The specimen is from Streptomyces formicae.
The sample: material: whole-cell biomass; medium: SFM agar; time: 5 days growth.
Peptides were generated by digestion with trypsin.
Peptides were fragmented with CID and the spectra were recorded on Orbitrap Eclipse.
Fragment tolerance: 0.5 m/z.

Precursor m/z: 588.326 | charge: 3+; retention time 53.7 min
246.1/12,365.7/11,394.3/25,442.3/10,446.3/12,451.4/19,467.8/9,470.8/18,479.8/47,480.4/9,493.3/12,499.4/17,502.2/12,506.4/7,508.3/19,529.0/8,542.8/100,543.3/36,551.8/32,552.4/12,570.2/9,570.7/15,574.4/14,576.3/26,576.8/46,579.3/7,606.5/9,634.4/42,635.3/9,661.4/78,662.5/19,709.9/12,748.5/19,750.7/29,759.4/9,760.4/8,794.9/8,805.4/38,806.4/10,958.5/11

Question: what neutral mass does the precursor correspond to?
The calculation (m/z − 1.00728) × 3 returns 1761.956 Da.

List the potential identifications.
[TMTpro]-LDQSGPTVSQTVAR - confident

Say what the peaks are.
mz,ion
246.1,y2
446.3,y4
470.8,y9-H2O++
479.8,y9++
493.3,b7-H2O++
499.4,y10-H2O++
502.2,b7++
508.3,y10++
542.8,b8-H2O++ or y11-H2O++
551.8,y11++ or b8++
574.4,y5
661.4,y6 or b3
709.9,b11++
748.5,b4
750.7,b12-H2O++
759.4,b12++
794.9,b13++
805.4,b5
806.4,b5 isotope
958.5,y9

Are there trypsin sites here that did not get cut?
None were missed.

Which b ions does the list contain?
b4, b5, b7, b11, b12 and b13.